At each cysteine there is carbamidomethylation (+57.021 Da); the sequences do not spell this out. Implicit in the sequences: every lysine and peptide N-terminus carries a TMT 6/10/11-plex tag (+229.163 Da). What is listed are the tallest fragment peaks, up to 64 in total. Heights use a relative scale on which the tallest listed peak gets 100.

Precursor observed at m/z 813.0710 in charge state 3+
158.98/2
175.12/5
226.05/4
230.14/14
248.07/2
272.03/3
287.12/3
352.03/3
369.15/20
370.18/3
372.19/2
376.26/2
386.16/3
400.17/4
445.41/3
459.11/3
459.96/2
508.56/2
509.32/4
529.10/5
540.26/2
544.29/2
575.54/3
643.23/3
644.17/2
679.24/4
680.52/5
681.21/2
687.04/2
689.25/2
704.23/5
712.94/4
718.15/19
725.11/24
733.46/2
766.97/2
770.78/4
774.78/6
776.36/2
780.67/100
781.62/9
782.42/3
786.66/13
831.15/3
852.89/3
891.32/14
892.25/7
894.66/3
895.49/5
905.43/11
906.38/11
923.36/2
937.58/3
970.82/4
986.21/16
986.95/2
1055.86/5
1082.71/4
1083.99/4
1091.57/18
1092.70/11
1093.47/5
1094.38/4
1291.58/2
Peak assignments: 175.12 y1, 272.03 y2, 369.15 y3, 287.12 b1, 400.17 b2, 776.36 b5, 891.32 b6, 718.15 b8^2+, 679.24 y7-H3PO4, 905.43 y9-H3PO4, 725.11 y11-H3PO4^2+, 986.21 b14-H3PO4^2+, 372.19 a2, 780.67 precursor-H3PO4^3+, 158.98 W immonium, 370.18 y3 M+1, 892.25 b6 M+1
Best match: GLECSDWKPEAGLS(ph)PPR
P(correct): 99%
PTMs: phosphorylation on S14
Error: -0.1 ppm
Intensity explained: 53%
Source protein: Transcription elongation factor A protein 3 (TCEA3, O75764)
Organism: Homo sapiens
Order not fixed by the main ion series: E3-S5, W7-K8, P9-S14

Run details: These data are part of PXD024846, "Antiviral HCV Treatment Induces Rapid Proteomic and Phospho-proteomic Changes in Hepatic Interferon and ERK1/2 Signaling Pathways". This one is from Homo sapiens. Experimental condition: material: liver biopsy; clinical group: chronic hepatitis C virus infection; treatment: before and after direct-acting antiviral therapy mixed in TMT plex. Run on Orbitrap Fusion. The fragment scans are low resolution (about ±0.5 m/z).